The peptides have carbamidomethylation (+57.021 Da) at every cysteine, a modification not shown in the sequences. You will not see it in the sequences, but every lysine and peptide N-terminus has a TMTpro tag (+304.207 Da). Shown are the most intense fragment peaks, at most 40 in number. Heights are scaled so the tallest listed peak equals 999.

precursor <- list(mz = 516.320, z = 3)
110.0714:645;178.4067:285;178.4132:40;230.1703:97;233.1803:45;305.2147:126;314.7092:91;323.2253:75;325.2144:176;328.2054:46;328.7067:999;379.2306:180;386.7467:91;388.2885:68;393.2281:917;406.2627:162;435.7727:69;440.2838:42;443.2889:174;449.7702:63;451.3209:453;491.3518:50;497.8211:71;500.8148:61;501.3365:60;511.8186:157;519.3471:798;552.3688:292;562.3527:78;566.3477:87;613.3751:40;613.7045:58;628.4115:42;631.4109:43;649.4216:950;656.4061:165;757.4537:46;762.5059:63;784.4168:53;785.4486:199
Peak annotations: 451.3209 is y1 +K, 552.3688 is y2 +T, 649.4216 is y3 +P, 325.2144 is y3(2+), 762.5059 is y4 +I, 406.2627 is b1 +T, 519.3471 is b2 +I, 656.4061 is b3 +H, 328.7067 is b3(2+), 785.4486 is b4 +E, 393.2281 is b4(2+), 449.7702 is b5(2+) +I, 631.4109 is y3-H2O, 501.3365 is b2-H2O, 491.3518 is a2, 628.4115 is a3, 757.4537 is a4, 110.0714 is imm(H), 305.2147 is cleaved tag
Top hit: TIHEIPTK
P(correct): 0.99
PTMs: only the fixed ones | Chemical formula: C58[13C]14H121N13[15N]4O19 | Monoisotopic mass: 1545.9376 Da | Protein: Centrosomal protein of 170 kDa (CEP170, Q5SW79) | Residues: 258-265 | Precursor neutral mass: 1545.938 Da | Peptide ends: one end was not made by the enzyme | Residues whose order the peaks leave open: none

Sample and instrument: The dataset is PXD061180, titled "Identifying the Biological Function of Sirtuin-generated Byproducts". Sample: Homo sapiens. Conditions of this sample: strain: HCT116; material: cell lysate; extract: soluble fraction after 48-58 °C heat gradient; multiplexed treatments: water control, O-acetyl-ADP-ribose, ADP-ribose, nicotinamide, NAD, AMP (1 mM each). Proteins were subjected to digestion with trypsin. Acquired on Orbitrap Fusion Lumos with HCD.